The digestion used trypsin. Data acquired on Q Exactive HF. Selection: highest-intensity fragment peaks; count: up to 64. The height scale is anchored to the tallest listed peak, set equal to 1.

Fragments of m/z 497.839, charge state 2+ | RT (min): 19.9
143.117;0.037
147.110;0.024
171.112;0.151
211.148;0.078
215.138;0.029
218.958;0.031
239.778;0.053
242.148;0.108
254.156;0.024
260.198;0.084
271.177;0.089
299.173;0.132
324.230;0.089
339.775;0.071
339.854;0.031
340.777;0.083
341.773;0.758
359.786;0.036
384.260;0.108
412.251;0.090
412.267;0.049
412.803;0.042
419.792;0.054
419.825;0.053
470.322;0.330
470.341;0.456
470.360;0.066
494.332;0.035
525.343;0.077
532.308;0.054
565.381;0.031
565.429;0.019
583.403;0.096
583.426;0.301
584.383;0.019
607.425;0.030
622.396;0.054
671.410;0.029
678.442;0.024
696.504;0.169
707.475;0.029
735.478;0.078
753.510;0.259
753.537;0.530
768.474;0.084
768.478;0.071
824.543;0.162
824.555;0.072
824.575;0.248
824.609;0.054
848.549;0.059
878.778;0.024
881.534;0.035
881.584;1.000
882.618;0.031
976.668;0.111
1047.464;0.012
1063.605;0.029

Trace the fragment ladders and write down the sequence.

For precursor m/z 497.839 and charge 2+: neutral mass 993.663 Da.

y series, read from the C-terminus, starting from water plus a proton (19.018):
y1 147.110: +128.092 = K
y2 260.198: +113.088 = L/I
y4 470.341: +210.143 = a mass that would fit L/I + P
y5 583.426: +113.085 = L/I
y6 696.504: +113.078 = L/I
y7 753.510: +57.006 = G
y8 824.555: +71.045 = A
y9 881.584: +57.029 = G
Remainder from the last y ion to MH+: 113.09 = L/I

b ladder (N-terminus first), start = proton (1.007):
b2 171.112: +170.105 = a mass that would fit A + V, or G + L/I
b3 242.148: +71.036 = A
b4 299.173: +57.025 = G
b5 412.251: +113.078 = L/I
b6 525.343: +113.092 = L/I
b7 622.396: +97.053 = P
b8 735.478: +113.082 = L/I
b9 848.549: +113.071 = L/I
Between the last b ion and the whole peptide (MH+ - H2O): 128.11 = K

The assignment is LGAGLIPLIK, and calculation gives its mass as 993.659 Da. The ladders do not distinguish L from I.

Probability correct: 99%
Fragment annotation: {"143.117": "a2", "147.110": "y1", "171.112": "b2", "242.148": "b3", "260.198": "y2", "271.177": "a4", "299.173": "b4", "324.230": "internal-LIP", "384.260": "a5", "412.251": "b5", "470.341": "y4", "525.343": "b6", "583.426": "y5", "622.396": "b7", "696.504": "y6", "735.478": "b8", "753.510": "y7", "824.555": "y8", "848.549": "b9", "881.584": "y9"}